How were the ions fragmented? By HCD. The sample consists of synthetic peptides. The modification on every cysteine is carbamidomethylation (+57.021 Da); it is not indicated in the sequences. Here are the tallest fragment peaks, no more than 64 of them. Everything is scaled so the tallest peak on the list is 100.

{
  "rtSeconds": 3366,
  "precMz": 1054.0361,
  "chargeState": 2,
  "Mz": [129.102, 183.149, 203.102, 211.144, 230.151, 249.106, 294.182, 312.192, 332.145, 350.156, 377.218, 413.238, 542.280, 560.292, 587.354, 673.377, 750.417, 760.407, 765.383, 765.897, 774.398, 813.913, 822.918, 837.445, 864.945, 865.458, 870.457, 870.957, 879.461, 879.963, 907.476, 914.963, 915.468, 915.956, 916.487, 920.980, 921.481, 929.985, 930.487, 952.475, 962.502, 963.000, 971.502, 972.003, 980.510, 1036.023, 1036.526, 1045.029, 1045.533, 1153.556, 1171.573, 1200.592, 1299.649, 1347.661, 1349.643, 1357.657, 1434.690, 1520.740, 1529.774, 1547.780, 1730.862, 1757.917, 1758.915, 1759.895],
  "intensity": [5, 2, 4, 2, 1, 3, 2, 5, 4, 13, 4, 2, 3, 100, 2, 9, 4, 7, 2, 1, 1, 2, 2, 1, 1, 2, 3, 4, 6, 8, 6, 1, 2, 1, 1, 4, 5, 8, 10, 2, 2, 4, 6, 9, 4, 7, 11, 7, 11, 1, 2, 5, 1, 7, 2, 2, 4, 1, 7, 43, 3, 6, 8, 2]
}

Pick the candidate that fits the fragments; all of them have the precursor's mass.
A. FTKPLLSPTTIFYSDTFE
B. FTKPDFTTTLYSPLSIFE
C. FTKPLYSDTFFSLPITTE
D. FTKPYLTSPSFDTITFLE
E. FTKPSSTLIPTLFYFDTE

C. Matched b and y fragment ions: 6 for A, 4 for B, 23 for C, 6 for D and 5 for E.

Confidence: near certain
Matched peaks: y2+ at 249.106 | y3+ at 350.156 | y5+ at 560.292 | y6+ at 673.377 | y7+ at 760.407 | y8+ at 907.476 | y12+ at 1357.657 | y15+ at 1730.862 | b3+ at 377.218 | b5+ at 587.354 | b6+ at 750.417 | b7+ at 837.445 | b8+ at 952.475 | b10+ at 1200.592 | b11+ at 1347.661 | b12+ at 1434.690 | b13+ at 1547.780 | b13++ at 774.398 | b14++ at 822.918 | b15+ at 1757.917 | b15++ at 879.461 | b16++ at 929.985 | b17++ at 980.510 | y3-H2O+ at 332.145 | y5-H2O+ at 542.280 | y9-H2O+ at 1036.526 | b13-H2O+ at 1529.774 | b13-H2O++ at 765.383 | b14-H2O++ at 813.913 | b15-H2O++ at 870.457 | b16-H2O++ at 920.980 | b17-H2O++ at 971.502 | b17-NH3++ at 972.003 | parent-H2O++ at 1045.029 | int PL-CO at 183.149 | int TT at 203.102 | int PL at 211.144 | int TK at 230.151 | int PIT-H2O at 294.182 | int PIT at 312.192 | int PITT at 413.238 | b15-H2O++ isotope at 870.957 | b15++ isotope at 879.963 | b16-H2O++ isotope at 921.481 | b16++ isotope at 930.487 | parent-H2O++ isotope at 1045.533 | b15+ isotope at 1758.915